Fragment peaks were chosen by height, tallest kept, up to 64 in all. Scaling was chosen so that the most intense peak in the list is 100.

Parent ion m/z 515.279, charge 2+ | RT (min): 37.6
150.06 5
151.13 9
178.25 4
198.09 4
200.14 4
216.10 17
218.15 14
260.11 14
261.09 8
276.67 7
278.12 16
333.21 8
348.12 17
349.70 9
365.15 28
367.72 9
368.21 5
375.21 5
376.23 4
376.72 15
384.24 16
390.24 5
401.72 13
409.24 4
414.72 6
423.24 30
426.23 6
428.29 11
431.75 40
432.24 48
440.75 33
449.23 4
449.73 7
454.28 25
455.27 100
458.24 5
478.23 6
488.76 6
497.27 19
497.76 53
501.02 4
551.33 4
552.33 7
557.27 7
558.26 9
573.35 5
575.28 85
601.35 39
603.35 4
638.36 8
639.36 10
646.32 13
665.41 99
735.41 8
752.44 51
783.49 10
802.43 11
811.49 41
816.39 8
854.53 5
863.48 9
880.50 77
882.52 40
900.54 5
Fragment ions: {"150.06": "y1", "198.09": "internal SQ-H2O", "216.10": "internal SQ", "260.11": "y2-H2O", "261.09": "y2-NH3", "276.67": "b5++", "278.12": "y2", "333.21": "b6++", "348.12": "y3-NH3", "365.15": "y3", "367.72": "b7-H2O++", "368.21": "b7-NH3++", "376.72": "b7++", "384.24": "b3", "426.23": "internal PLSQ", "431.75": "b8-H2O++", "432.24": "b8-NH3++", "440.75": "b8++", "455.27": "b4", "478.23": "y4", "552.33": "b5", "557.27": "y5-H2O", "558.26": "y5-NH3", "575.28": "y5", "646.32": "y6", "665.41": "b6", "735.41": "b7-NH3", "752.44": "b7", "863.48": "b8-NH3", "880.50": "b8"}
Plausible peptides:
1) RLNAPLSQM [99%]
Modifications: none; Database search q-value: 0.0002; Organism: Homo sapiens; Observed mass: 1028.543 Da; Order not shown by the fragments: R1-N3

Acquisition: Species sampled: Homo sapiens. HLA class I immunoaffinity purification with pan-HLA antibody W6/32 from CD34-enriched progenitor cells; peptides separated on 25 cm PepMap nano-LC column, 90 min gradient, Orbitrap Fusion Lumos, data-dependent top-speed CID, m/z 400–650. The sample: material: CD34-enriched hematopoietic progenitor cells from mobilized blood; clinical group: benign (no hematological malignancy); extract: HLA class I peptides (W6/32 immunoaffinity); method: nano-LC-MS/MS, Orbitrap Fusion Lumos, CID, positive. Which protease was used? None; the peptides were measured undigested. Fragmentation mode: CID.